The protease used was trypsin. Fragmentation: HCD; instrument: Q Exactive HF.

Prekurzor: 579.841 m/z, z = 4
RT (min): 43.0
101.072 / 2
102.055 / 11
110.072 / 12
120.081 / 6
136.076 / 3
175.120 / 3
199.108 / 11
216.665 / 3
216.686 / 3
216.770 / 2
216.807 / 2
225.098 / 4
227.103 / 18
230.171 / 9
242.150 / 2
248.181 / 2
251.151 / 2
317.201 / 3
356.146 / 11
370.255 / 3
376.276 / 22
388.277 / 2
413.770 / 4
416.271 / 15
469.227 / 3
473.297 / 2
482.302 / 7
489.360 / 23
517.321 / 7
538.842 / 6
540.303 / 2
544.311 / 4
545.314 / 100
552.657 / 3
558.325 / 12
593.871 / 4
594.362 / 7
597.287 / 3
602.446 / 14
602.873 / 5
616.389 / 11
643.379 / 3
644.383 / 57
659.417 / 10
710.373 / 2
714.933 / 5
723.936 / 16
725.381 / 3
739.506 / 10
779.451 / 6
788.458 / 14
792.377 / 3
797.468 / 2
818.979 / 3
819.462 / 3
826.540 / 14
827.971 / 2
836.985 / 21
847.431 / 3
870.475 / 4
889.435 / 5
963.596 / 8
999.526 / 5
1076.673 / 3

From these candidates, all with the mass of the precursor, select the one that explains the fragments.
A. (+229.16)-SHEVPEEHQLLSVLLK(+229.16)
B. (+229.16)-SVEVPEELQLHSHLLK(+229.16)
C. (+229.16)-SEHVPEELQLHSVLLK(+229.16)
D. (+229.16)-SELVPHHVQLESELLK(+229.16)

Answer B: (+229.16)-SVEVPEELQLHSHLLK(+229.16).

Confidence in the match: confident
Ion assignments: 376.276 -> y1; 489.360 -> y2; 602.446 -> y3; 739.506 -> y4; 370.255 -> y4^2+; 826.540 -> y5; 413.770 -> y5^2+; 963.596 -> y6; 482.302 -> y6^2+; 1076.673 -> y7; 538.842 -> y7^2+; 602.873 -> y8^2+; 659.417 -> y9^2+; 723.936 -> y10^2+; 788.458 -> y11^2+; 836.985 -> y12^2+; 558.325 -> y12^3+; 317.201 -> b1; 416.271 -> b2; 545.314 -> b3; 644.383 -> b4; 870.475 -> b6; 999.526 -> b7; 473.297 -> y6-H2O^2+; 593.871 -> y8-H2O^2+; 594.362 -> y8-NH3^2+; 714.933 -> y10-H2O^2+; 779.451 -> y11-H2O^2+; 827.971 -> y12-H2O^2+; 388.277 -> a2; 517.321 -> a3; 616.389 -> a4; 199.108 -> internal-PE-CO; 225.098 -> internal-HS; 227.103 -> internal-PE; 242.150 -> internal-LQ; 251.151 -> internal-LH; 356.146 -> internal-PEE; 469.227 -> internal-PEEL; 597.287 -> internal-PEELQ; 710.373 -> internal-PEELQL; 101.072 -> immonium Q; 102.055 -> immonium E; 110.072 -> immonium H; 230.171 -> cleaved tag